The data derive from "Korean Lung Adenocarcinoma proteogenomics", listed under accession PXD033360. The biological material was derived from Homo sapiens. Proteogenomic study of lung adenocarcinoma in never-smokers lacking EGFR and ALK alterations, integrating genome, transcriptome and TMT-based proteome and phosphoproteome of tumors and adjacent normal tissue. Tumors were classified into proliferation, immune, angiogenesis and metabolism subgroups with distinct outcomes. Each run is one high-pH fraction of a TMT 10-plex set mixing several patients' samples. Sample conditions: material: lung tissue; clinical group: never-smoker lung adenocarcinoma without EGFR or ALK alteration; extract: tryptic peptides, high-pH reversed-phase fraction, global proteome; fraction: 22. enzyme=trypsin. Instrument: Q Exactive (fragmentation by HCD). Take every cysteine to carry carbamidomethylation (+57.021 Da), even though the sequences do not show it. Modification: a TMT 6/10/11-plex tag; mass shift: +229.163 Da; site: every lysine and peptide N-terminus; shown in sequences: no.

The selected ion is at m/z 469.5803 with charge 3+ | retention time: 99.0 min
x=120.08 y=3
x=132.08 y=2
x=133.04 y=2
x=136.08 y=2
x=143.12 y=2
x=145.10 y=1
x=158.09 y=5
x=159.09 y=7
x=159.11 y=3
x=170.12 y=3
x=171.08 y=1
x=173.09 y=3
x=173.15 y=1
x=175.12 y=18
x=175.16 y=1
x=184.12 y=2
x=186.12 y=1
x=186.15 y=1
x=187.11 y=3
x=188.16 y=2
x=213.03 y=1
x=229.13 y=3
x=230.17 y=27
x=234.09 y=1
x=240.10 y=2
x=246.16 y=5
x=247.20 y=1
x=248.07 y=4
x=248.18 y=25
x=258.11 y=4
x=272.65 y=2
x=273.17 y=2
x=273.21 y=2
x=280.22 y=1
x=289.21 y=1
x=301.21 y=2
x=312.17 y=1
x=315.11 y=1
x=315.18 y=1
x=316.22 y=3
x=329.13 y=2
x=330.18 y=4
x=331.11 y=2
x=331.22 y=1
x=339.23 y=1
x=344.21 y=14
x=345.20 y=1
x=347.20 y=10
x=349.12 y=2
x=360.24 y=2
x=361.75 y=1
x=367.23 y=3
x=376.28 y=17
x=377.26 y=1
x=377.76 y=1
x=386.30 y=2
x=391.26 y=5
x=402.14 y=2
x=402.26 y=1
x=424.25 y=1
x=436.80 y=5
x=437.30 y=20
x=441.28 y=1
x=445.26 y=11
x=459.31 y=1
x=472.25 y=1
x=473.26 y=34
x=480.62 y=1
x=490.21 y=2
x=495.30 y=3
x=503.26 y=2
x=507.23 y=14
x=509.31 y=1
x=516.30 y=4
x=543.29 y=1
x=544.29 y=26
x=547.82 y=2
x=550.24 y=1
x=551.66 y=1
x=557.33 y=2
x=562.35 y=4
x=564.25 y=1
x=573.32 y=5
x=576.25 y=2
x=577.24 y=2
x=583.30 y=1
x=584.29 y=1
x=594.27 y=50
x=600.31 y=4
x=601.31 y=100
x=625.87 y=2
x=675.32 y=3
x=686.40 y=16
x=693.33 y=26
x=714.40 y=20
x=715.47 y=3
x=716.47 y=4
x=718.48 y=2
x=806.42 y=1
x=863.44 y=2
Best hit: NEAGIVSCTAR
Reliability: 0.99
Elemental formula: C54[13C]4H100N17[15N]O20S; Monoisotopic mass: 1405.7187 Da; Precursor error: +0.3 ppm; Bonds covered: 10 of 10; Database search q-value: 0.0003; Neutral mass: 1405.719 Da; Order taken from the database: none
Peak assignments: y(1) (175.12); y(2) (246.16); y(3) (347.20); y(4) (507.23); y(5) (594.27); y(6) (693.33); y(7) (806.42); y(8) (863.44); y(9)(3+) (312.17); b(1) (344.21); b(2) (473.26); b(3) (544.29); b(4) (601.31); b(5) (714.40); y(1)-NH3 (158.09); y(2)-NH3 (229.13); y(3)-NH3 (330.18); y(4)-NH3 (490.21); y(5)-H2O (576.25); y(5)-NH3 (577.24); y(6)-H2O (675.32); b(4)-H2O (583.30); b(4)-NH3 (584.29); a(1) (316.22); a(2) (445.26); a(3) (516.30); a(4) (573.32); a(5) (686.40); internal-TA-CO (145.10); internal-VS-CO (159.11); internal-TA (173.09); internal-VS (187.11); internal-EAG-H2O (240.10); internal-SC (248.07); internal-EAG (258.11); internal-SCT-H2O (331.11); internal-SCT (349.12); immonium C(cam) (133.04); tag ion (230.17)